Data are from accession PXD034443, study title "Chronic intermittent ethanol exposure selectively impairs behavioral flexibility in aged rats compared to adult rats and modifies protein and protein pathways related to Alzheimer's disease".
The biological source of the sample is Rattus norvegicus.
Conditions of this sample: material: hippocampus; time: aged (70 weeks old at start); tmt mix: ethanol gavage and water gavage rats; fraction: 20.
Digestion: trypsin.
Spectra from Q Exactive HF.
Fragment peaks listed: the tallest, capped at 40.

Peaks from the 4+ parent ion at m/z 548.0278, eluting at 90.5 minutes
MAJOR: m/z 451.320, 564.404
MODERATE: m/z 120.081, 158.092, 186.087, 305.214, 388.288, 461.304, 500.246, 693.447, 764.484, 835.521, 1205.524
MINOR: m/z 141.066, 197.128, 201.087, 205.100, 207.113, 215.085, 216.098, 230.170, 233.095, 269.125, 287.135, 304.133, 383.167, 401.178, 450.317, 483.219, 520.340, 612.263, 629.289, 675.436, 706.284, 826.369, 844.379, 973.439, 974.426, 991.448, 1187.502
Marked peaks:
- y1 +K(tmtpro), 451.320
- y2 +I, 564.404
- y3 +E, 693.447
- y4 +A, 764.484
- y5 +A, 835.521
- b2 +NA, 186.087
- b3 +T, 287.135
- b4 +N, 401.178
- b5 +V, 500.246
- b6 +E, 629.289
- b8 +QS, 844.379
- b9 +F, 991.448
- y3-H2O, 675.436
- b3-H2O, 269.125
- b4-H2O, 383.167
- b5-NH3, 483.219
- b6-NH3, 612.263
- b8-H2O, 826.369
- b9-H2O, 973.439
- b9-NH3, 974.426
- b11-H2O, 1205.524
- a2, 158.092
- int. AE, 201.087
- int. MT-CO, 205.100
- int. MT-H2O, 215.085
- int. TN, 216.098
- int. MT, 233.095
- int. TMA, 304.133
- F immonium, 120.081
- whole tag, 305.214
Putative peptide: NATNVEQSFMTMAAEIK(tmtpro) (confident, 99%)
Modified residues: a TMTpro tag on K17 | Calculated mass: 2188.0829 Da | Precursor mass error: -0.4 ppm | Share of listed intensity explained: 87% | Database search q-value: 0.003 | Measured neutral mass: 2188.082 Da | Order not fixed by the main ion series: N1-A2, Q7-S8, M10-M12